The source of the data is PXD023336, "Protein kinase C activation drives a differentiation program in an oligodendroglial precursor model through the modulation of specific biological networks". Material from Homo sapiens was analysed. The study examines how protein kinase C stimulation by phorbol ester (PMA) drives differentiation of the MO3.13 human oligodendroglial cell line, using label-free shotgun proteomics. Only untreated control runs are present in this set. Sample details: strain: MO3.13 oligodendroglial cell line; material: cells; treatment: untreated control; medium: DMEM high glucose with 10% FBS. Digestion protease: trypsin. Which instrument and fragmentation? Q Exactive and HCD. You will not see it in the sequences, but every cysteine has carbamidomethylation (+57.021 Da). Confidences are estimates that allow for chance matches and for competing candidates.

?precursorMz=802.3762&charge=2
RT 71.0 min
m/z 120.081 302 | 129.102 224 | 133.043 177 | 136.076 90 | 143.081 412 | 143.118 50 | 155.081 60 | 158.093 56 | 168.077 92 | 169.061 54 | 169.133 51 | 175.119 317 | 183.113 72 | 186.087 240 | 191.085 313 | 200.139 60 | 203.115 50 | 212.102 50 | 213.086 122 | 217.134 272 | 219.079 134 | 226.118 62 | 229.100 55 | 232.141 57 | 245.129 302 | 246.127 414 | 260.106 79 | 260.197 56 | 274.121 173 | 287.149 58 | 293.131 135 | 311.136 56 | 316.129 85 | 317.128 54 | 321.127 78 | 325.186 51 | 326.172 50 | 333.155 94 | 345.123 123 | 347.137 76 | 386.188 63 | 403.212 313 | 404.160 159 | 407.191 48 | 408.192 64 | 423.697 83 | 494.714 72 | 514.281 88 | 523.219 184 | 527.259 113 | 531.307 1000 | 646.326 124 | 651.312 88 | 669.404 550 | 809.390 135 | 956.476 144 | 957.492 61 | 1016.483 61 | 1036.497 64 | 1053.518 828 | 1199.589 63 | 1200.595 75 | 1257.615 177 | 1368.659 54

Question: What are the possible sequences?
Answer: SMQGFPFYDKPMR
P(correct): 99%

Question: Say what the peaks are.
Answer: 120.08 (imm F), 136.08 (imm Y), 158.09 (y1-NH3), 175.12 (y1), 186.09 (internal QG), 191.09 (a2), 217.13 (internal FP-CO), 219.08 (b2), 229.10 (internal PM), 245.13 (internal FP), 260.11 (internal MQ), 311.14 (internal FY), 317.13 (internal MQG), 333.16 (internal QGF), 347.14 (b3), 386.19 (y3-NH3), 403.21 (y3), 404.16 (b4), 407.19 (internal YDK), 408.19 (internal PFY), 514.28 (y4-NH3), 523.22 (internal PFYD), 527.26 (y8²⁺), 531.31 (y4), 646.33 (y5), 651.31 (internal PFYDK), 809.39 (y6), 956.48 (y7), 1036.50 (y8-NH3), 1053.52 (y8), 1200.60 (y9), 1257.62 (y10), 1368.66 (y11-NH3)

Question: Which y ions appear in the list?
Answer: y1, y3, y4, y5, y6, y7, y8, y9 and y10.

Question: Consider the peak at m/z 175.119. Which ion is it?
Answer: Identity of m/z 175.119: y1 - the last residue (R), charge 1+.

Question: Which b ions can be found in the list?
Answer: b2, b3 and b4.